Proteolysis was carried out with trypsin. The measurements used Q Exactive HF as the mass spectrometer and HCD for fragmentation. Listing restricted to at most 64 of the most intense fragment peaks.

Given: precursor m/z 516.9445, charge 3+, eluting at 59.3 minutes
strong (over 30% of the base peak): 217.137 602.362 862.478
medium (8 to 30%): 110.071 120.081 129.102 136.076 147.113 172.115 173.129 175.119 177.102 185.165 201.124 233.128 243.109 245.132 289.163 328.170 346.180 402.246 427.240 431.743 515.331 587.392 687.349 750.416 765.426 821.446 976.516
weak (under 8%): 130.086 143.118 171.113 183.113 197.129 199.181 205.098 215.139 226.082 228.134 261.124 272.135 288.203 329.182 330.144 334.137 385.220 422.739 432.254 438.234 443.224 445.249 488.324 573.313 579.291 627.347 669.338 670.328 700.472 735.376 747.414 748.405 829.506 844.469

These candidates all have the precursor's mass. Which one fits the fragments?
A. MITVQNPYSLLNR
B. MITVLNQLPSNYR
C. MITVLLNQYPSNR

A
Match counts for b and y ions: 14 for A, 4 for B and 5 for C.

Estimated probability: 0.99
What each peak is: Y immonium at 136.076, int. TV-CO at 173.129, y1 at 175.119, int. TV-H2O at 183.113, int. IT-H2O at 197.129, int. TV at 201.124, int. IT at 215.139, a2 at 217.137, int. VQ at 228.134, int. PY-CO at 233.128, int. QN at 243.109, b2 at 245.132, int. PY at 261.124, y2-NH3 at 272.135, y2 at 289.163, b3-H2O at 328.170, int. TVQ at 329.182, b3 at 346.180, y3-NH3 at 385.220, y3 at 402.246, y7-H2O 2+ at 422.739, b4-H2O at 427.240, y7 2+ at 431.743, int. TVQN at 443.224, b4 at 445.249, y4 at 515.331, b5 at 573.313, y5 at 602.362, b6-H2O at 669.338, b6-NH3 at 670.328, b6 at 687.349, y6-H2O at 747.414, y6-NH3 at 748.405, y6 at 765.426, y7-H2O at 844.469, y7 at 862.478, y8 at 976.516